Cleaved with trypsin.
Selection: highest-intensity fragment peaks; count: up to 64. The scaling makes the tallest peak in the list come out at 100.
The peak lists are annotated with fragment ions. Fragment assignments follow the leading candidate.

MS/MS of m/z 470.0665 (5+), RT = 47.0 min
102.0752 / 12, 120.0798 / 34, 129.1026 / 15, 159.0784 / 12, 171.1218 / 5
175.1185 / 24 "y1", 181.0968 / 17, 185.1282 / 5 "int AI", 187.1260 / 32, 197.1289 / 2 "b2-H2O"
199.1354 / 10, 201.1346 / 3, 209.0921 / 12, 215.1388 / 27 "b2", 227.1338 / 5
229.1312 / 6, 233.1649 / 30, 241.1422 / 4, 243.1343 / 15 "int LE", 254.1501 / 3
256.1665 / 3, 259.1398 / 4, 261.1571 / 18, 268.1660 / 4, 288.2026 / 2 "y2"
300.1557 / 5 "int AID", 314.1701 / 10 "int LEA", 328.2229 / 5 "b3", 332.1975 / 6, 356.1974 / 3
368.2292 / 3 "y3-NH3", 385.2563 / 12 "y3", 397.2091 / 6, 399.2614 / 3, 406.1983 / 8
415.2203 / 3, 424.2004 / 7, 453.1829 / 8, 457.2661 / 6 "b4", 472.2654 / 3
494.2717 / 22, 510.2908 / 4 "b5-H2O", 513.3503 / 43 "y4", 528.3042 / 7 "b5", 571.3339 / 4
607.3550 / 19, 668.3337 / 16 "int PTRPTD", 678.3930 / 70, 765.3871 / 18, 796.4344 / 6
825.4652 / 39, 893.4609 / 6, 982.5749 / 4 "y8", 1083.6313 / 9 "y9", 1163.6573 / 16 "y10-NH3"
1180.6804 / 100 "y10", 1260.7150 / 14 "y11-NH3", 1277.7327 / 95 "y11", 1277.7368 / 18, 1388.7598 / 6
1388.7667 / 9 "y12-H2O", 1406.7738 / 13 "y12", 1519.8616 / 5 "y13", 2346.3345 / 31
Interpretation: TLLEAIDAIEPPTRPTDKPLR (firm, 99%)
Modifications: none
Chemical formula: C104H176N28O33
Precursor error: +0.3 ppm
Backbone bonds with an ion: 14 of 20
Precursor neutral mass: 2345.296 Da
Residues the ladder does not order: T1-L2, I6-A8, R14-D17